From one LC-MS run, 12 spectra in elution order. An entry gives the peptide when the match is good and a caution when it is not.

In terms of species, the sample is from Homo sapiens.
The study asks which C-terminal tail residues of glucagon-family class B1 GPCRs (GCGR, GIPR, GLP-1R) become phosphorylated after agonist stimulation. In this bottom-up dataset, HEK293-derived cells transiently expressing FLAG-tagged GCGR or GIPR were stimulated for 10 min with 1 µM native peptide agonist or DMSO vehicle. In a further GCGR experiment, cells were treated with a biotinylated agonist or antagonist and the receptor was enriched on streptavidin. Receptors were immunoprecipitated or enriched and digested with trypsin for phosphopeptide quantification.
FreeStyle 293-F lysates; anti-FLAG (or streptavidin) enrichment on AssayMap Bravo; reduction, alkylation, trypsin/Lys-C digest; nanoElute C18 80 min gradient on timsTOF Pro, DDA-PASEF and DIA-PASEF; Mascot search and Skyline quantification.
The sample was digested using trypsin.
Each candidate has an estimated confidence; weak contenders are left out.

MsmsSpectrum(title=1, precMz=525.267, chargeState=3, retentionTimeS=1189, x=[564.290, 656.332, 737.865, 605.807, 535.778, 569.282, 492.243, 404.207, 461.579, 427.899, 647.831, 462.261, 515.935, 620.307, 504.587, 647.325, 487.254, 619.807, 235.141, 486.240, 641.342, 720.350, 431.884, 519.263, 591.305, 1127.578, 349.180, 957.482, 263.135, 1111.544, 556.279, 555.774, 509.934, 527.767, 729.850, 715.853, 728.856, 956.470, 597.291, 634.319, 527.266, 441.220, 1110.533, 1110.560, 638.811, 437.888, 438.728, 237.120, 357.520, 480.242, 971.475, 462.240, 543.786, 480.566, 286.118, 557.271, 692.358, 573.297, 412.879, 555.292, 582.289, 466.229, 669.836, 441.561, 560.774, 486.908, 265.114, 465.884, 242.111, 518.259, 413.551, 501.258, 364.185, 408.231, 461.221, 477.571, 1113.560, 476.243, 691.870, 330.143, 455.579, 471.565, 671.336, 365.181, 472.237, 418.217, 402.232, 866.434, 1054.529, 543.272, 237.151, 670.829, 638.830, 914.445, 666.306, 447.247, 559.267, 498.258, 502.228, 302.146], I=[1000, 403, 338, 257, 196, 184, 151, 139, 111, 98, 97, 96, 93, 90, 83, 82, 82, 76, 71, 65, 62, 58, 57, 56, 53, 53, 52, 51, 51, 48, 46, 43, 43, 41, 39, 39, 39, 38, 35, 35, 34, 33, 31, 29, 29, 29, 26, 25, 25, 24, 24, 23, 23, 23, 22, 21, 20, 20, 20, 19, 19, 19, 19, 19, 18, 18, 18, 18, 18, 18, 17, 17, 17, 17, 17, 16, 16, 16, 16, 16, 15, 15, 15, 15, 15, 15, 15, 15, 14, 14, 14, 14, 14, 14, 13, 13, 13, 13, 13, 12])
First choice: not identified

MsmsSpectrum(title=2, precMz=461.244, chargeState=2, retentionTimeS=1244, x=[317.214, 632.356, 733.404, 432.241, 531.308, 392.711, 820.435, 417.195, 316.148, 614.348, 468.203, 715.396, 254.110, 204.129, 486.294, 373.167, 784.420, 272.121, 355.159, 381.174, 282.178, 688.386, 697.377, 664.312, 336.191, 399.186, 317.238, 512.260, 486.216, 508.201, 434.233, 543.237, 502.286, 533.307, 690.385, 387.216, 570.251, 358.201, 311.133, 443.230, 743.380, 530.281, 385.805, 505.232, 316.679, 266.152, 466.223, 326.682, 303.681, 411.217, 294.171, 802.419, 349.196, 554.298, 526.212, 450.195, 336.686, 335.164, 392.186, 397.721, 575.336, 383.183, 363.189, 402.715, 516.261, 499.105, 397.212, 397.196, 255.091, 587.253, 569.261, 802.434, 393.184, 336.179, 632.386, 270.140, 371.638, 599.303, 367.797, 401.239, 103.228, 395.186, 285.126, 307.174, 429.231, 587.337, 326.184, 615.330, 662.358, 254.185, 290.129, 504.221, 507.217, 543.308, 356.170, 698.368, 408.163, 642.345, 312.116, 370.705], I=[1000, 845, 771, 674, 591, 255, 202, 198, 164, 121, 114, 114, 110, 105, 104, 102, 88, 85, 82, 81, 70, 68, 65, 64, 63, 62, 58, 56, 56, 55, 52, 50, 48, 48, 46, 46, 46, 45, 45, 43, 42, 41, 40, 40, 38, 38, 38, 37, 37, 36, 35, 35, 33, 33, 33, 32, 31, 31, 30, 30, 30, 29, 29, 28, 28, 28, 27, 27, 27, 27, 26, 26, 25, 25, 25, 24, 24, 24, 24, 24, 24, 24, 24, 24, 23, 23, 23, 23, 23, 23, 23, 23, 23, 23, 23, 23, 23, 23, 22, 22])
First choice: TSTTVDLK[Carbamidomethyl]
Assignment confidence: 0.70
Fragment matches: 204.129 y1, 317.214 y2, 432.241 y3, 531.308 y4, 632.356 y5, 316.679 y5 2+, 733.404 y6, 820.435 y7, 290.129 b3, 614.348 y5-H2O, 615.330 y5-NH3, 715.396 y6-H2O, 358.201 y6-H2O 2+, 802.419 y7-H2O, 272.121 b3-H2O, 373.167 b4-H2O, 316.148 int(TVD), 417.195 int(TTVD), 429.231 int(TVDL)

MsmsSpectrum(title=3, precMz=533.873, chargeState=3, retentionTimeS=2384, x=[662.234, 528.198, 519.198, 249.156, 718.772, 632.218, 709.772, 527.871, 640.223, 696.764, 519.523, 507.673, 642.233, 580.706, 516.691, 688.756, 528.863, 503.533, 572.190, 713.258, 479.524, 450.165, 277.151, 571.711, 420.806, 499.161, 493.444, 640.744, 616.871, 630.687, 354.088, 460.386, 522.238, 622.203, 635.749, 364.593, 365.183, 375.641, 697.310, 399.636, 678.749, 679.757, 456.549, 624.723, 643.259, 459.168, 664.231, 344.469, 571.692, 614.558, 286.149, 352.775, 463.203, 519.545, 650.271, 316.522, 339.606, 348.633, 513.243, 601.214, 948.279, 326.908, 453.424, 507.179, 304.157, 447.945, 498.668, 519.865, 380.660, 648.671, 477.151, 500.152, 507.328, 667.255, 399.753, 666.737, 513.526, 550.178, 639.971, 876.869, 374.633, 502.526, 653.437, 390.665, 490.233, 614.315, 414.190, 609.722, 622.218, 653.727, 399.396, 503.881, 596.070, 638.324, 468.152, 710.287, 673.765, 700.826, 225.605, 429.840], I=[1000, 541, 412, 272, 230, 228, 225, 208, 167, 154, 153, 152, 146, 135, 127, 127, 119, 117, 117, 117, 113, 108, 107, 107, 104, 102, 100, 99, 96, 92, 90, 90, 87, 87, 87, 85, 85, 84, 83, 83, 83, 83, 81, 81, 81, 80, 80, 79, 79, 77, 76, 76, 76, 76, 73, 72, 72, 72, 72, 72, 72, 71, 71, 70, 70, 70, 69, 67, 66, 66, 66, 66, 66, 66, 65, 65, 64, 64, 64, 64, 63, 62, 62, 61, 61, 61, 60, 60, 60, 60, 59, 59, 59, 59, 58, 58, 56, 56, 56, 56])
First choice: YLYENTQC[Carbamidomethyl]WER + a calcium ion in place of two protons (+37.947 Da) (site open)
Assignment confidence: 0.90
Fragment matches: 304.157 y2, 490.233 y3, 650.271 y4, 580.706 y8 2+, 662.234 y9 2+, 718.772 y10 2+, 277.151 b2, 286.149 y2-H2O, 380.660 y5-H2O 2+, 571.692 y8-H2O 2+, 572.190 y8-NH3 2+, 653.727 y9-NH3 2+, 709.772 y10-H2O 2+, 249.156 a2, 527.871 parent-H2O 3+, 528.198 parent-NH3 3+

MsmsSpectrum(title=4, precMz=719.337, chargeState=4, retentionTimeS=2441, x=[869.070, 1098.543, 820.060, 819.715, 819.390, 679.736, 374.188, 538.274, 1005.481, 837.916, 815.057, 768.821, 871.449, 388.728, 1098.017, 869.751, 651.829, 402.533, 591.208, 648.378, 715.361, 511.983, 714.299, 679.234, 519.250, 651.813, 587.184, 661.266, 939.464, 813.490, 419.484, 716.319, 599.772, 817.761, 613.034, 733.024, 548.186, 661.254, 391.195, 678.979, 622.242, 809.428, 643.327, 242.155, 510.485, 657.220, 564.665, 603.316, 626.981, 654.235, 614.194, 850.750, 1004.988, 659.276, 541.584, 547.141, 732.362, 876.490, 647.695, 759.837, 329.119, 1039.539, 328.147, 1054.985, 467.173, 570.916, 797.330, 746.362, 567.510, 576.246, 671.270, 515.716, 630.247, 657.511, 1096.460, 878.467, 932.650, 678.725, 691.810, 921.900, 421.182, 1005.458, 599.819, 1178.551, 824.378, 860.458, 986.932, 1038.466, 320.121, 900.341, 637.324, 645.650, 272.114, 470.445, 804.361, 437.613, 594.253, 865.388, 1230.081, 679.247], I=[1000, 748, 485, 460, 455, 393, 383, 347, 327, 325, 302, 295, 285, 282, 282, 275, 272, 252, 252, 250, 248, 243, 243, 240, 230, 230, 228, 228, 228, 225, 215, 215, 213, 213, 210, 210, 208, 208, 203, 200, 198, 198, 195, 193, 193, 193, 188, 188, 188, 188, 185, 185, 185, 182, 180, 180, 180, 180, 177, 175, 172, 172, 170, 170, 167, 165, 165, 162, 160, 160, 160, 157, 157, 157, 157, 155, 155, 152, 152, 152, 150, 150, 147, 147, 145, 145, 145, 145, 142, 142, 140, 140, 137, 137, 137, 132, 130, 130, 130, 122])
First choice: GDVFTC[Carbamidomethyl]SVMHEALHNHYTQK[Carbamidomethyl]SISR
Assignment confidence: 0.30
Fragment matches: 876.490 y7, 1039.539 y8, 939.464 y15 2+, 1004.988 y16 2+, 732.362 y18 3+, 819.390 y20 3+, 637.324 y10-NH3 2+, 1005.481 y16 2+ M+1

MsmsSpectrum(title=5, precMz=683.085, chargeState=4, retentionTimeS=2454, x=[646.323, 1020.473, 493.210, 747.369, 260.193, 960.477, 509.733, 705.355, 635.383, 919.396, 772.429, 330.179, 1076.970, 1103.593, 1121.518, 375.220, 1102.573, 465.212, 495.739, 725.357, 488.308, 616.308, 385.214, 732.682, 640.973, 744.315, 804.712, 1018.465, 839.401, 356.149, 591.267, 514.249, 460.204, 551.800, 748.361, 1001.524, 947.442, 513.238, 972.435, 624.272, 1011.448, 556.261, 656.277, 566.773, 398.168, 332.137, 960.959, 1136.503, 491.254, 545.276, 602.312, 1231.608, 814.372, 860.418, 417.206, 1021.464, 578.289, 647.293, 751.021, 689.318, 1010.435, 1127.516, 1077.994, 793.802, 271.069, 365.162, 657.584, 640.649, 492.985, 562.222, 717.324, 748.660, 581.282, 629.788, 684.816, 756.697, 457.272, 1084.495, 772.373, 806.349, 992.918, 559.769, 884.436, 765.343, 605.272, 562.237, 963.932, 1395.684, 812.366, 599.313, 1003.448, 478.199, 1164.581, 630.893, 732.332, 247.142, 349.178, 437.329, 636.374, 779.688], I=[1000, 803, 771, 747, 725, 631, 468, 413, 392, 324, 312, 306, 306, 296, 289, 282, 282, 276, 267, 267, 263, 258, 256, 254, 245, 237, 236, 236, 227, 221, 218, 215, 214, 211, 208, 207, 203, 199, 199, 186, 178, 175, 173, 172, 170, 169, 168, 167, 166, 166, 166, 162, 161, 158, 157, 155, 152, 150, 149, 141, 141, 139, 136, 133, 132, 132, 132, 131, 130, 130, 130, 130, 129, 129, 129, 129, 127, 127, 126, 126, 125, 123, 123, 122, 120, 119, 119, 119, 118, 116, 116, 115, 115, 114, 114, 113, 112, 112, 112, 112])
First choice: [Carbamidomethyl]-LVSGMQHPGSAGGVYETTQHFIDIK
Assignment confidence: 0.35
Fragment matches: 260.193 y2, 375.220 y3, 488.308 y4, 635.383 y5, 772.429 y6, 1001.524 y8, 1102.573 y9, 551.800 y9 2+, 1231.608 y10, 616.308 y10 2+, 747.369 y12 2+, 960.477 y18 2+, 640.649 y18 3+, 545.276 b5, 814.372 b16 2+, 1121.518 b21 2+, 689.318 y11-NH3 2+, 1020.473 y19-NH3 2+, 1084.495 y20-NH3 2+, 947.442 b9-NH3, 581.282 b12-H2O 2+, 513.238 int(HFID)

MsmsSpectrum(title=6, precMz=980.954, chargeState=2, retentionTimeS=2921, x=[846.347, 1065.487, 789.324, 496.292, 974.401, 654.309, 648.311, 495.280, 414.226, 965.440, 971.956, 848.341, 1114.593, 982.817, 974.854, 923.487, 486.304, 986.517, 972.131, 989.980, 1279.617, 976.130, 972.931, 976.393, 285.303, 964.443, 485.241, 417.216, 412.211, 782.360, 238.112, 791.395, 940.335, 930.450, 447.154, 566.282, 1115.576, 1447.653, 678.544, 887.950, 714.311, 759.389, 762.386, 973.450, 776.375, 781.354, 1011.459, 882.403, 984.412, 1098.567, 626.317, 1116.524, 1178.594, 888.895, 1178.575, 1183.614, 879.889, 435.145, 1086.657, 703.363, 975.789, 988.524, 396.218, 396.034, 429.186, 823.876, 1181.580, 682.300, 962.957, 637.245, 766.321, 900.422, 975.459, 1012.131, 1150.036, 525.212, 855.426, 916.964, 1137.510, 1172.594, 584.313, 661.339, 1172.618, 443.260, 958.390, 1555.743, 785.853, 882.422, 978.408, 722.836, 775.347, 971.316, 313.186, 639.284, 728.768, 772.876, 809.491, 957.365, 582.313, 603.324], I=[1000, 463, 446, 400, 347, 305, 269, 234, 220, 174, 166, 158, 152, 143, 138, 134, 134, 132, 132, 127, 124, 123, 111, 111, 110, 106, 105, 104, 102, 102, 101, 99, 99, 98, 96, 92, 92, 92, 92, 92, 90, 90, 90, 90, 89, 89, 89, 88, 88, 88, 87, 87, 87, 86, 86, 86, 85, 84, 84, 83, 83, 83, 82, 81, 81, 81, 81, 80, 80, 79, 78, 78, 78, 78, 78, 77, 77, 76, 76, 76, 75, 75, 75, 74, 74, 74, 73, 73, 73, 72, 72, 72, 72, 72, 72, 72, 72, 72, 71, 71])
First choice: AIQTVSC[Carbamidomethyl]LLQGPC[Carbamidomethyl]DAGNR at M+1
Assignment confidence: 0.60
Fragment matches: 417.216 y4, 789.324 y7, 846.347 y8, 974.401 y9, 1447.653 y13, 313.186 b3, 414.226 b4, 986.517 b9, 1114.593 b10, 957.365 y9-NH3, 879.889 y16-NH3 2+, 396.218 b4-H2O, 495.280 b5-H2O, 582.313 b6-H2O, 855.426 b8-H2O, 971.956 parent-NH3 2+

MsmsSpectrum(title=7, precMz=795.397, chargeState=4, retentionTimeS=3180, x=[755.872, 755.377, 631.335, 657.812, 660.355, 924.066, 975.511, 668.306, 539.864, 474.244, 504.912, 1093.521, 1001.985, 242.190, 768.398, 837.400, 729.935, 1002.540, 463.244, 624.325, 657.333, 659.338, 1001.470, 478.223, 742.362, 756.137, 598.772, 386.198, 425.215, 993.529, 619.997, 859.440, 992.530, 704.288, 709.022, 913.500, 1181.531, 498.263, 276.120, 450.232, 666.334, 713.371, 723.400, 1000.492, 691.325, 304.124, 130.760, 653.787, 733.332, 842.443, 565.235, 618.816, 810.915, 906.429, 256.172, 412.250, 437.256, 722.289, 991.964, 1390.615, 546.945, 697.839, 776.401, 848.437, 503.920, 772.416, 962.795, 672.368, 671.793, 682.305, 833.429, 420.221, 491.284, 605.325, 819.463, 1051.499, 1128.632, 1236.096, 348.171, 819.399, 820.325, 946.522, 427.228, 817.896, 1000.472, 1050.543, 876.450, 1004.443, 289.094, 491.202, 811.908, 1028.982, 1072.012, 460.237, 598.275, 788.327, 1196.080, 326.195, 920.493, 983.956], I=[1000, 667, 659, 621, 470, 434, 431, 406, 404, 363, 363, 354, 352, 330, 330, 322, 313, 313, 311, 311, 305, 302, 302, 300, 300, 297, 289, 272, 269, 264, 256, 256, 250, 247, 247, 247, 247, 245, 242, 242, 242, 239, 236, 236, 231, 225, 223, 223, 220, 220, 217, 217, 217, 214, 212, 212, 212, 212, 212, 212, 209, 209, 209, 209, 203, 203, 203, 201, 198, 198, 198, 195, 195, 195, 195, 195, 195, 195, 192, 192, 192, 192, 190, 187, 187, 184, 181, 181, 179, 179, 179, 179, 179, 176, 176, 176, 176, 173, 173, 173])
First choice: SGLYSLSSVVSVTSSSQPVTC[Carbamidomethyl]NVAHPATNTK
Assignment confidence: 0.90
PTMs: carbamidomethylation on C21; Order not shown by the fragments: S1-S7, S8-V10, S11-V12, T13-S14, P18-V23, P26-A27, T28-K31
Fragment matches: 463.244 y4, 631.335 y6, 768.398 y7, 420.221 y8 2+, 755.377 y14 2+, 503.920 y14 3+, 819.399 y15 2+, 906.429 y17 2+, 1000.472 y19 2+, 1093.521 y21 2+, 1236.096 y24 2+, 993.529 b10, 920.493 y9-H2O, 598.275 y11-NH3 2+, 697.839 y13-H2O 2+, 991.964 y19-NH3 2+, 876.450 b9-H2O, 975.511 b10-H2O, 755.872 y14 2+ M+1

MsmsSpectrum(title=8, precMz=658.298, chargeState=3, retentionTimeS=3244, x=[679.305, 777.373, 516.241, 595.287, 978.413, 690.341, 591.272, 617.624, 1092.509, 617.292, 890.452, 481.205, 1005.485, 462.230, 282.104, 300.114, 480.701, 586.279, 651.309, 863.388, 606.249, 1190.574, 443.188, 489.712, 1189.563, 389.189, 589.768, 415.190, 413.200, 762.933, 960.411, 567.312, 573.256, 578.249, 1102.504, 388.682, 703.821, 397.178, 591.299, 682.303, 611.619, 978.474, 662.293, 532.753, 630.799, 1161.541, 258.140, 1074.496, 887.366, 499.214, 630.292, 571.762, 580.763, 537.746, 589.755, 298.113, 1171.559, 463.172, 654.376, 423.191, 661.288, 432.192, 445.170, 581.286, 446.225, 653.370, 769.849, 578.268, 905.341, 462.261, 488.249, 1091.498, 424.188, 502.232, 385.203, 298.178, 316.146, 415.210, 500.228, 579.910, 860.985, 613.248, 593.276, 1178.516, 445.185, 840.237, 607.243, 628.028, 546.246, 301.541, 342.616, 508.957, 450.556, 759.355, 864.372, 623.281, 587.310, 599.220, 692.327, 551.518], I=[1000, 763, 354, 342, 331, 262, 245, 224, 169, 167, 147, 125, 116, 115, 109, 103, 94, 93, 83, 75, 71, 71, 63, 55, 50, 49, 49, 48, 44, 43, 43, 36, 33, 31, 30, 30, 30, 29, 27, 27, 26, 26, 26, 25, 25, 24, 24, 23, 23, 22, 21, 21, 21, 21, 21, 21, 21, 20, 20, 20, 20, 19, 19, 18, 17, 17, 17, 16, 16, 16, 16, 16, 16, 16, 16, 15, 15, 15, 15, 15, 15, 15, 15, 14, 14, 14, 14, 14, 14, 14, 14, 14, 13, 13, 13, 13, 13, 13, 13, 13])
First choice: unidentified

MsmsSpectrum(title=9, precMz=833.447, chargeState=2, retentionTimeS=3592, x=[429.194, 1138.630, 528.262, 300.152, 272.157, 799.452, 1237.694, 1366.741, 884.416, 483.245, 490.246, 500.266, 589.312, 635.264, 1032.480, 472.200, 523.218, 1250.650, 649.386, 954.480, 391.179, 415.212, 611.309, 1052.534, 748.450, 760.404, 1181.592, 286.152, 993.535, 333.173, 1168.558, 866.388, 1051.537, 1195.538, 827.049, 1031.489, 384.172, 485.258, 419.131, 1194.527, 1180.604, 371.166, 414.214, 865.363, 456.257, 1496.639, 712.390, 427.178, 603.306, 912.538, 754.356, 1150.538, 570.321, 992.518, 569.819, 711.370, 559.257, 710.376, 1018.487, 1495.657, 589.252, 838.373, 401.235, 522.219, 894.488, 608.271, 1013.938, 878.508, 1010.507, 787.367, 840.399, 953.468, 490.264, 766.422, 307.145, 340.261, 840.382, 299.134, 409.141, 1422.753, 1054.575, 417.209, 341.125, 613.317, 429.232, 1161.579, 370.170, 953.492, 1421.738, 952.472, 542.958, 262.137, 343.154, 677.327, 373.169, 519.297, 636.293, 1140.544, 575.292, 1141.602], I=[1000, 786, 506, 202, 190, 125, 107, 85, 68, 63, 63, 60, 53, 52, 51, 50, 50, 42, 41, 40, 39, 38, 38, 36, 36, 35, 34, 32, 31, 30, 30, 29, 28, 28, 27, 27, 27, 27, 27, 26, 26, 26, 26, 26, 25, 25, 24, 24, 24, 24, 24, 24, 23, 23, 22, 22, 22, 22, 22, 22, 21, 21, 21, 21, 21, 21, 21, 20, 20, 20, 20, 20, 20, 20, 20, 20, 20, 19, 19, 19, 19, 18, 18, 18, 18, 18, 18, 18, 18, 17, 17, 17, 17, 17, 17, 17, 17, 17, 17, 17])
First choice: [Carbamidomethyl]-IEEVPELPLVVEDK
Assignment confidence: 0.75
Fragment matches: 262.137 y2, 391.179 y3, 490.246 y4, 589.312 y5, 799.452 y7, 912.538 y8, 1138.630 y10, 569.819 y10 2+, 1237.694 y11, 1366.741 y12, 300.152 b2, 429.194 b3, 528.262 b4, 754.356 b6, 373.169 y3-H2O, 272.157 a2, 500.266 a4, 649.386 int(PELPLV), 570.321 y10 2+ M+1

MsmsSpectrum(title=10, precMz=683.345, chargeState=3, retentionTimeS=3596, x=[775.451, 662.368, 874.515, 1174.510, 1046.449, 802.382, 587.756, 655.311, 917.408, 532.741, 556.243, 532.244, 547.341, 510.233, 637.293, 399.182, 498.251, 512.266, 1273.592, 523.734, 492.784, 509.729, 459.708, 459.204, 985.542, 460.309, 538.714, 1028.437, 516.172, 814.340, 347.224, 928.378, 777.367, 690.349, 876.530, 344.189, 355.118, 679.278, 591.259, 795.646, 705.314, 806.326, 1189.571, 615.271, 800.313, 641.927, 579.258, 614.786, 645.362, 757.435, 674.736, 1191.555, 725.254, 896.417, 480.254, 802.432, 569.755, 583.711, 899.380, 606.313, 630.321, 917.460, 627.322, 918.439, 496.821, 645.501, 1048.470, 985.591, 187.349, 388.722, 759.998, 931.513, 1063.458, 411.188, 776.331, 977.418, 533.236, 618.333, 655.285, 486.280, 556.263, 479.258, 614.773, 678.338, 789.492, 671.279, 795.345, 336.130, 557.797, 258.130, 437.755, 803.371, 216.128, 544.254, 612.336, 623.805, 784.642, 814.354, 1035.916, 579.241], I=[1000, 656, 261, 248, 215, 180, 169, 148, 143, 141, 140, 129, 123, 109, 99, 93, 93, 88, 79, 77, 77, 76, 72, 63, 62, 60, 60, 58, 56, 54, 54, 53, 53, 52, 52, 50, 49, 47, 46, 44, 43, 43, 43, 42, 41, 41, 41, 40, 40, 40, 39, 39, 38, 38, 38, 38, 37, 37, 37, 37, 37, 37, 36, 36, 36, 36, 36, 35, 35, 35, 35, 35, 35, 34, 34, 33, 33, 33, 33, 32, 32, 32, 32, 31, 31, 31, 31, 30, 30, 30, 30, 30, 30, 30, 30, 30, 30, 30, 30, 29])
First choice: FVDH[Carbamidomethyl]VFDEQVIDSLTVK
Assignment confidence: 0.35
Other contenders: [Carbamidomethyl]-FVDHVFDEQVIDSLTVK, 0.35; FVD[Carbamidomethyl]HVFDEQVIDSLTVK, 0.05
The doubt is over which residue is modified.
Fragment matches under the best match: 347.224 y3, 460.309 y4, 547.341 y5, 662.368 y6, 775.451 y7, 874.515 y8, 556.243 b4, 655.311 b5, 802.382 b6, 917.408 b7, 459.204 b7 2+, 1046.449 b8, 523.734 b8 2+, 1174.510 b9, 587.756 b9 2+, 1273.592 b10, 637.293 b10 2+, 757.435 y7-H2O, 985.542 y9-NH3, 492.784 y9-H2O 2+, 557.797 y10-NH3 2+, 1028.437 b8-H2O, 579.241 b9-NH3 2+, 627.322 a5, 459.708 b7 2+ M+1

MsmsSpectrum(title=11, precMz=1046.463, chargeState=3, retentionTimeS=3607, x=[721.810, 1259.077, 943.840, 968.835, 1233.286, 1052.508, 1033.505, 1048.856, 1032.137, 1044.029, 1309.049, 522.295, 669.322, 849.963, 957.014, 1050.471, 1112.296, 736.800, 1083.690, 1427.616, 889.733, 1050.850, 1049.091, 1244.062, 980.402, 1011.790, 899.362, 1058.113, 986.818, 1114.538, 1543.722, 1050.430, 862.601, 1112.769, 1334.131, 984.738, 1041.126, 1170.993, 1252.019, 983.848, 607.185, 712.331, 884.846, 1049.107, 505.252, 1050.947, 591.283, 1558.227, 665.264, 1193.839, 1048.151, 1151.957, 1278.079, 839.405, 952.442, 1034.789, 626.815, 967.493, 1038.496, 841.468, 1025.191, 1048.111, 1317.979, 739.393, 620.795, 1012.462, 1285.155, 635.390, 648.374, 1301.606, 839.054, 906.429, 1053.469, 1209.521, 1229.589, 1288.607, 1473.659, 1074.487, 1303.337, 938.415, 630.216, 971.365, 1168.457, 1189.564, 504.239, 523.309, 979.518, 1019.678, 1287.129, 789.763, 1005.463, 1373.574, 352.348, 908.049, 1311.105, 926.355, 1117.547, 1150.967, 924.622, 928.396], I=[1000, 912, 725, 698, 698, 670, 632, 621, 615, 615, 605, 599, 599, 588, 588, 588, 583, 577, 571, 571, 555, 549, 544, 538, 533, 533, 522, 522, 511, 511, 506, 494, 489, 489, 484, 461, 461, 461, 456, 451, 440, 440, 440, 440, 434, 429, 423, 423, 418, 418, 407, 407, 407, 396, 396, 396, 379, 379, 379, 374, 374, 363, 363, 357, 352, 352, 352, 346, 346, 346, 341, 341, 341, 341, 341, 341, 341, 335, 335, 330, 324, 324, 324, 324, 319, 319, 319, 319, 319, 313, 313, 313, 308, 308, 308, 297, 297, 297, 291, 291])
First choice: none found

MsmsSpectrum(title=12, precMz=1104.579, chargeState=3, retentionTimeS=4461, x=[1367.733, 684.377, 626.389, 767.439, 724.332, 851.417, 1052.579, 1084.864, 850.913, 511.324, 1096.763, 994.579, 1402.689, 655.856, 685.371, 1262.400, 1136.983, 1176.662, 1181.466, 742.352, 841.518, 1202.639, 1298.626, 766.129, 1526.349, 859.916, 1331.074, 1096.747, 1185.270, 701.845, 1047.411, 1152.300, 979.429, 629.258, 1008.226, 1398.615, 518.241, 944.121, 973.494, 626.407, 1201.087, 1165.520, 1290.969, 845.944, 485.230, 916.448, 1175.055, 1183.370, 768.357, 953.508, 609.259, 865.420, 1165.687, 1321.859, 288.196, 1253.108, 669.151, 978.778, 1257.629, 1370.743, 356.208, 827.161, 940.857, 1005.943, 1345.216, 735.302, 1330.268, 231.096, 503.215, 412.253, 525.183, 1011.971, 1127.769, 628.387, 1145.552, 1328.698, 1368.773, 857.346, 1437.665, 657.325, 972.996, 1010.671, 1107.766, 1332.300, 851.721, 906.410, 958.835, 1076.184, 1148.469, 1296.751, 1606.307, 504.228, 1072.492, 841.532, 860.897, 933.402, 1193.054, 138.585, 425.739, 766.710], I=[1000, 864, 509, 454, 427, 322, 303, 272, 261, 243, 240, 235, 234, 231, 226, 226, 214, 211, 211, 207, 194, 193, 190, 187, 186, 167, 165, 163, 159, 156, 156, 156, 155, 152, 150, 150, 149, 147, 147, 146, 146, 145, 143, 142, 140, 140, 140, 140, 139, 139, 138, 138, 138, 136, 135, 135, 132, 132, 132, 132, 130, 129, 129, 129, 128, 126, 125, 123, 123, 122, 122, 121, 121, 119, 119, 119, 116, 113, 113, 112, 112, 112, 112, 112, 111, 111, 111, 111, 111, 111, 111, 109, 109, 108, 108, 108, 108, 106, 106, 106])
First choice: [Carbamidomethyl]-AAVLVQQWVSYADTELIPAAC[Carbamidomethyl]GATLPALGLR
Assignment confidence: 0.35
Fragment matches: 626.407 y6, 1367.733 y14, 684.377 y14 2+, 412.253 b4, 511.324 b5, 767.439 b7, 953.508 b8, 1052.579 b9, 1328.698 y25-NH3 2+